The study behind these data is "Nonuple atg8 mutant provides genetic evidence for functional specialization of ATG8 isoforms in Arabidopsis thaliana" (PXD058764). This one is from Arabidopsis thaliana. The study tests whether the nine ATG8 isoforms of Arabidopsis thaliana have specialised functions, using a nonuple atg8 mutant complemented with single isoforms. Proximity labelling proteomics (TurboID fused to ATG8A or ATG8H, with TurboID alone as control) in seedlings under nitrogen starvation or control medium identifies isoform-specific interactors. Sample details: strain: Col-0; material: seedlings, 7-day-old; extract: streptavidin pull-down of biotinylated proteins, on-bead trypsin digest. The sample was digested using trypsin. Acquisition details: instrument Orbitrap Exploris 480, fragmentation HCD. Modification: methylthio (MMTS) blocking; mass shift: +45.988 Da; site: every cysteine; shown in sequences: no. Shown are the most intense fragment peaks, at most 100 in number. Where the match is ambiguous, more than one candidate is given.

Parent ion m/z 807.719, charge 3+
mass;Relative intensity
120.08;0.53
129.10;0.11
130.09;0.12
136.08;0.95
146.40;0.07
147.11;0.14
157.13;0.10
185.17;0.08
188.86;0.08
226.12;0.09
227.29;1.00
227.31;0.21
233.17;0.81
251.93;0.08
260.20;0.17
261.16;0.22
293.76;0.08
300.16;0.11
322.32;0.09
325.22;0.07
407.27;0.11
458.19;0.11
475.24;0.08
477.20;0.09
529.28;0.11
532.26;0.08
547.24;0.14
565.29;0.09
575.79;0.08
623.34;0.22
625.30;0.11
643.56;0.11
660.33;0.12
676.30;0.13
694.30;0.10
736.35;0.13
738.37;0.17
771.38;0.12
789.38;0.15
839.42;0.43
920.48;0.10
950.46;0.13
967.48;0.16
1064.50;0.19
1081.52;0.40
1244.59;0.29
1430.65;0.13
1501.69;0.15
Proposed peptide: FISDTTAAIADAYNQTDSEFLK
Confidence: 99%
Mods: none
Calculated mass: 2420.1384 Da
Explained intensity: 65%
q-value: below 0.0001
Explained peaks: {"120.08": "imm F", "129.10": "y1-H2O", "130.09": "y1-NH3", "136.08": "imm Y", "147.11": "y1", "233.17": "a2", "260.20": "y2", "261.16": "b2", "300.16": "internal-IAD", "407.27": "y3", "475.24": "y8-H2O^2", "532.26": "y9-H2O^2", "623.34": "y5", "736.35": "b7", "738.37": "y6", "789.38": "b8-H2O", "839.42": "y7", "920.48": "b9", "950.46": "y8-NH3", "967.48": "y8", "1064.50": "y9-NH3", "1081.52": "y9", "1244.59": "y10", "1430.65": "y12", "1501.69": "y13"}